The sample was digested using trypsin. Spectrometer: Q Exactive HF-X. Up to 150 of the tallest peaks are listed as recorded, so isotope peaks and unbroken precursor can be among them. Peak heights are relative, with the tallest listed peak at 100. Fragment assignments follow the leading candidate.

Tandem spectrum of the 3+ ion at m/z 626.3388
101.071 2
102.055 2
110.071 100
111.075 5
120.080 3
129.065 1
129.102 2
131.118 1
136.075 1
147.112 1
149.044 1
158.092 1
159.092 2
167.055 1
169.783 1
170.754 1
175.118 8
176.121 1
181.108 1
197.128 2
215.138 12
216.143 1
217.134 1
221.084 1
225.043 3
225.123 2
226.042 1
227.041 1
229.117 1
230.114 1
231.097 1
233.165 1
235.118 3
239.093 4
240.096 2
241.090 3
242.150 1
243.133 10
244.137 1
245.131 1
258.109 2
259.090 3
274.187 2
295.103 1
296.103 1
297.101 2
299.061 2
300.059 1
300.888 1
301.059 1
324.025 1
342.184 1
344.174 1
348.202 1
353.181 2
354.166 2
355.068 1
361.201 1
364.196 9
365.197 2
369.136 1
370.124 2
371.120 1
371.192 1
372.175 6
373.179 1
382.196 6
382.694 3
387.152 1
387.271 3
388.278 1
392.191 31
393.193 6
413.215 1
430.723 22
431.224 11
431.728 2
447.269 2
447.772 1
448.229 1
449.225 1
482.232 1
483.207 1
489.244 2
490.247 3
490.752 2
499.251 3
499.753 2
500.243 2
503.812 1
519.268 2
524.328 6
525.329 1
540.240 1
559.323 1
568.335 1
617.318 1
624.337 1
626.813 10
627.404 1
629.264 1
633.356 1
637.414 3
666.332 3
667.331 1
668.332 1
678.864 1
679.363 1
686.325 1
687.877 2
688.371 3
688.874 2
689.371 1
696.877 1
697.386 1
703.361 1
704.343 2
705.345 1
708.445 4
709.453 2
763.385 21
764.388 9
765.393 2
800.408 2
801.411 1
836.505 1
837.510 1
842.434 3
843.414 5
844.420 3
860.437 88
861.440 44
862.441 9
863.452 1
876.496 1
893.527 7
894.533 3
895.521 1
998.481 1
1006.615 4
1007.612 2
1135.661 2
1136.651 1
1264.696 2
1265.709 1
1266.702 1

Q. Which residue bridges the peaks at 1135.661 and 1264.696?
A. That is a gap of 129.035, so it matches glutamate (E) (residue mass 129.043).

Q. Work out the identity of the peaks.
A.
- 175.118: y1
- 274.187: y2
- 387.271: y3
- 524.328: y4
- 637.414: y5
- 708.445: y6
- 836.505: y7
- 893.527: y8
- 447.269: y8^2
- 1006.615: y9
- 503.812: y9^2
- 1135.661: y10
- 568.335: y10^2
- 1264.696: y11
- 696.877: y12^2
- 243.133: b2
- 372.175: b3
- 158.092: y1-17
- 876.496: y8-17
- 559.323: y10-18^2
- 624.337: y11-17^2
- 687.877: y12-18^2
- 688.371: y12-17^2
- 225.123: b2-18
- 354.166: b3-18
- 215.138: a2
- 344.174: a3
- 230.114: int. QE-28
- 231.097: int. EE-28
- 240.096: int. QE-18
- 242.150: int. LQ
- 258.109: int. QE
- 259.090: int. EE
- 353.181: int. ELQ-18
- 371.192: int. ELQ
- 387.152: int. QEE
- 101.071: imm(Q)
- 102.055: imm(E)
- 110.071: imm(H)
- 111.075: imm(H)+i
- 176.121: y1+i
- 216.143: a2+i
- 244.137: b2+i
- 373.179: b3+i
- 388.278: y3+i
- 447.772: y8^2+i
- 525.329: y4+i
- 688.874: y12-17^2+i
- 689.371: y12-17^2+2i
- 709.453: y6+i
- 837.510: y7+i
- 894.533: y8+i
- 1007.612: y9+i
- 1265.709: y11+i
- 1266.702: y11+2i

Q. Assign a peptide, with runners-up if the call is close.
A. {"LEELQEELGQALHIVR": "highly likely, 90%"}

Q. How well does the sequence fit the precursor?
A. The error is -5.8 ppm relative to the theoretical m/z of 626.3424.